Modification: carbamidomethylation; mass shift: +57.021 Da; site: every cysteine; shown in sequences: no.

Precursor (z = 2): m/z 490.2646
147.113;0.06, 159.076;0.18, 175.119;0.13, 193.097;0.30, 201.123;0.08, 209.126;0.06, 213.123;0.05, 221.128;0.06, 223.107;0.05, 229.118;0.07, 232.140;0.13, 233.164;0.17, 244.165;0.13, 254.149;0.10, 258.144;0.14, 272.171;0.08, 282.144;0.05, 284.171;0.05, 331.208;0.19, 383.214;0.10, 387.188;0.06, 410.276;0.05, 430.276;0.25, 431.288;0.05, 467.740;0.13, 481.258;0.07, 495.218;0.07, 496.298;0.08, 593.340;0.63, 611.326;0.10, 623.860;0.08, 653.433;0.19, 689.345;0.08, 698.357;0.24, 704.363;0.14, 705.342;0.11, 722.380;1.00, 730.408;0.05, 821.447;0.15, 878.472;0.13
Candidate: TGVEYVVGR (0.99)
Chemical formula: C43H70N12O14 | Intensity explained: 55% | Bond coverage: 8 of 8 | Measured neutral mass: 978.515 Da
Identified fragments: 722.38 is y6, 593.34 is y5, 430.28 is y4, 331.21 is y3, 159.08 is b2, 821.45 is y7, 258.14 is b3, 175.12 is y1, 878.47 is y8, 232.14 is y2, 201.12 is int VE-28, 229.12 is int VE, 481.26 is prec-18^2+, 387.19 is b4

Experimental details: Biological source: Homo sapiens. The sample: strain: NB4; material: cells; medium: RPMI-1640; method: label-free nanoLC-MS/MS, Q Exactive, Top10 HCD. For these spectra the fragmentation method was HCD.